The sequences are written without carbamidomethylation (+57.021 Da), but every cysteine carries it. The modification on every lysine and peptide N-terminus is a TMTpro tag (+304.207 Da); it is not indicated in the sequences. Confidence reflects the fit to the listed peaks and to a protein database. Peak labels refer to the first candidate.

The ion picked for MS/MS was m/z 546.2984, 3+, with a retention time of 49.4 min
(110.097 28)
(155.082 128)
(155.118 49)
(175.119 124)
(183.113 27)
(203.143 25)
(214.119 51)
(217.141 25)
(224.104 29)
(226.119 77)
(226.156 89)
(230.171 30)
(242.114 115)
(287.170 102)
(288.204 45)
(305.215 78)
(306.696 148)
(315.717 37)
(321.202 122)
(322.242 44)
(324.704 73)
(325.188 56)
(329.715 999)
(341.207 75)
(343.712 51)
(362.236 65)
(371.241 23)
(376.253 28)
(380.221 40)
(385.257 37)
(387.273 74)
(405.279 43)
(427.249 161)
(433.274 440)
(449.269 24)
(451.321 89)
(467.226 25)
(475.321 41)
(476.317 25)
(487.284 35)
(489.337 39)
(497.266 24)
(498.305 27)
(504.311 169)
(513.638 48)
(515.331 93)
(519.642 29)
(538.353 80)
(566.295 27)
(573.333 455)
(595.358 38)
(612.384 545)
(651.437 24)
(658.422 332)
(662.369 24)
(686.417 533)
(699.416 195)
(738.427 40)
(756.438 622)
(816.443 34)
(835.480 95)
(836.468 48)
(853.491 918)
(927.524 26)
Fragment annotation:
175.119	y_1
288.204	y_2
387.273	y_3
515.331	y_4
612.384	y_5
306.696	y_5++
699.416	y_6
756.438	y_7
853.491	y_8
427.249	y_8++
433.274	b_1
504.311	b_2
498.305	y_4-NH3
595.358	y_5-NH3
341.207	y_6-H2O++
738.427	y_7-H2O
835.480	y_8-H2O
836.468	y_8-NH3
487.284	b_2-NH3
573.333	b_3-H3PO4
686.417	b_4-H3PO4
927.524	b_7-H3PO4
405.279	a_1
476.317	a_2
513.638	parent-H3PO4+++
155.082	int(PG)
224.104	int(PGS-H2O)
226.119	int(PQ)
242.114	int(PGS)
325.188	int(PQV)
467.226	int(PGSPQ)
566.295	int(PGSPQV)
305.215	whole tag
Best hit: QAS(+79.97)LPGSPQVLR (high)
Mods: phosphorylation on S3
Precursor mass error: +3.9 ppm
Share of listed intensity explained: 67%
Protein: PDZ domain-containing protein 2 (Pdzd2, E9Q1M1)
Organism: Mus musculus
Precursor neutral mass: 1635.873 Da

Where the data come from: The biological source of the sample is Mus musculus. Conditions of this sample: strain: C57BL/6J; material: substantia nigra; extract: phosphopeptide enrichment (Fe-NTA); method: TMTpro multiplex, Orbitrap LC-MS/MS; mixed conditions: alpha-synuclein monomer or preformed fibril injection, normoxia (21% oxygen) or hypoxia (11% oxygen). Digestion enzyme: trypsin. Fragmentation: HCD.